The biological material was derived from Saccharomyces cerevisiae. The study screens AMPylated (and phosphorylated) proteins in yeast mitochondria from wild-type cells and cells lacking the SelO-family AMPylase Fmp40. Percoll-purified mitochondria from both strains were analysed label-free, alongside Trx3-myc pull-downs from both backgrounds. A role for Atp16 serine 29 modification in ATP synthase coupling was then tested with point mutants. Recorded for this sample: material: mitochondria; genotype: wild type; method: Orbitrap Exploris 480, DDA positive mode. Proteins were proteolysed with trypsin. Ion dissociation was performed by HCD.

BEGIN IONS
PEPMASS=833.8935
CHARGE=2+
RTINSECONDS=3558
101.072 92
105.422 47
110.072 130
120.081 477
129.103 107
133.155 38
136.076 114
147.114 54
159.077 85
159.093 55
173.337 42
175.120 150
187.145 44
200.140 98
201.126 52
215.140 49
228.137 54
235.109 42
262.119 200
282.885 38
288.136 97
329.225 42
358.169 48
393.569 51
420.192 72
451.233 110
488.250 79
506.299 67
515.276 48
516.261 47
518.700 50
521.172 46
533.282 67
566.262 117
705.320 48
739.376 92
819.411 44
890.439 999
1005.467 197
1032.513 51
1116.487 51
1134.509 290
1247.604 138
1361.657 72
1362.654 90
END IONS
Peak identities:
890.439	y7
120.081	imm F
1134.509	y9
262.119	int(FN)
1005.467	y8
175.120	y1
1247.604	y10
566.262	y4
451.233	y3
200.140	int(NL-CO)
288.136	b3-H2O
1362.654	y11 M+1
159.077	b2
1361.657	y11
420.192	b4
533.282	b5
228.137	int(NL)
1116.487	y9-H2O
235.109	int(SF)
Best hit: ASFNLEDPNIDFER (confidence 99%)
Elemental formula: C73H107N19O26 | Matched intensity: 68% | Bond coverage: 9 of 13 | Protein: ATP synthase subunit e, mitochondrial (TIM11, P81449) | Position in protein: 69-82 | Residues the ladder does not order: A1-S2, P8-I10, F12-E13